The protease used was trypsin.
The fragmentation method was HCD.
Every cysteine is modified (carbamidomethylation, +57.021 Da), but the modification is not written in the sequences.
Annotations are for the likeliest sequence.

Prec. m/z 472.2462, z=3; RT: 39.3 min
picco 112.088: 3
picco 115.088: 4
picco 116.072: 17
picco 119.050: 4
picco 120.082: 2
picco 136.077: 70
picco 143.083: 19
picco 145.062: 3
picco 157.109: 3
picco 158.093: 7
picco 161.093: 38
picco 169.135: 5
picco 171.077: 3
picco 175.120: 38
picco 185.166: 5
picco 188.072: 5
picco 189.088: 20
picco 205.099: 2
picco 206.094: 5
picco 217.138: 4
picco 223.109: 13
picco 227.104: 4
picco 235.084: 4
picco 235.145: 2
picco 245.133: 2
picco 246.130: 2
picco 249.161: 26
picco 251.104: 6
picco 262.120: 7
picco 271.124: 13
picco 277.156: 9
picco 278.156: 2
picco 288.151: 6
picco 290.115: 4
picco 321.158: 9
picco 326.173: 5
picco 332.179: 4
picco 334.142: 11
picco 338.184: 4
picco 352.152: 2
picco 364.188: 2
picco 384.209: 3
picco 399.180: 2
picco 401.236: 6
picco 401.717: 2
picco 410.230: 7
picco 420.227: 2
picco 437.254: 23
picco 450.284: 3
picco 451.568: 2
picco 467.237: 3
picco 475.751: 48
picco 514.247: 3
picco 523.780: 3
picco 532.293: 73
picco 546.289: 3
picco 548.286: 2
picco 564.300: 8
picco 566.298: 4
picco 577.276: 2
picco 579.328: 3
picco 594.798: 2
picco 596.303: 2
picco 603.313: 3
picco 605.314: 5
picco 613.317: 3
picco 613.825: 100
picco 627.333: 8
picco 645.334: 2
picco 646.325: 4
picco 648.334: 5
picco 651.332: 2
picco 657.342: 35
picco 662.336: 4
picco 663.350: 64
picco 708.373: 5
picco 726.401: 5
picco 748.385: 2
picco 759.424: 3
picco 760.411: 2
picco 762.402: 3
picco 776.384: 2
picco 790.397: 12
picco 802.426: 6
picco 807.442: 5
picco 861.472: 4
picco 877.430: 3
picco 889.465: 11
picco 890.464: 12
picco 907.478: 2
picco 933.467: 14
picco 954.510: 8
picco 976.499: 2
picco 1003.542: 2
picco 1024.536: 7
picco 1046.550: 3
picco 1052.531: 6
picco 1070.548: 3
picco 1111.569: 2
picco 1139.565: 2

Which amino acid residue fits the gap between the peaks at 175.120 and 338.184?
Subtraction gives 163.064, which matches the residue mass of tyrosine (Y) (163.063).

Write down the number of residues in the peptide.
Peptide length = 11 residues.

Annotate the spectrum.
imm. R-NH3 at 112.088, imm. Y at 136.077, y1-H2O at 157.109, y1-NH3 at 158.093, a2 at 161.093, b2-H2O at 171.077, y1 at 175.120, b2 at 189.088, int(LM-CO) at 217.138, int(SY-CO) at 223.109, int(PE) at 227.104, int(LM) at 245.133, int(YL-CO) at 249.161, int(SY) at 251.104, int(YL) at 277.156, int(MR) at 288.151, y2-NH3 at 321.158, int(PEV) at 326.173, y5^2+ at 332.179, b3-H2O at 334.142, y2 at 338.184, b3 at 352.152, int(SYL) at 364.188, int(LMR) at 401.236, y6-NH3^2+ at 401.717, y6^2+ at 410.230, y3-NH3 at 420.227, y3 at 437.254, y7-NH3^2+ at 467.237, y7^2+ at 475.751, int(MRPE) at 514.247, y8-NH3^2+ at 523.780, y8^2+ at 532.293, y4-H2O at 548.286, int(YLMR) at 564.300, y4 at 566.298, y9-NH3^2+ at 605.314, y9^2+ at 613.825, y5-H2O at 645.334, y5-NH3 at 646.325, y10-H2O^2+ at 648.334, y10^2+ at 657.342, y5 at 663.350, y6-NH3 at 802.426, y7-NH3 at 933.467, y8-NH3 at 1046.550

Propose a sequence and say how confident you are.
TSYLMRPEVYR
Assignment confidence: firm

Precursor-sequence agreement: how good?
That is an error of +6.6 ppm, since the calculated m/z is 472.2431.

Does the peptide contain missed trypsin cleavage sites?
No.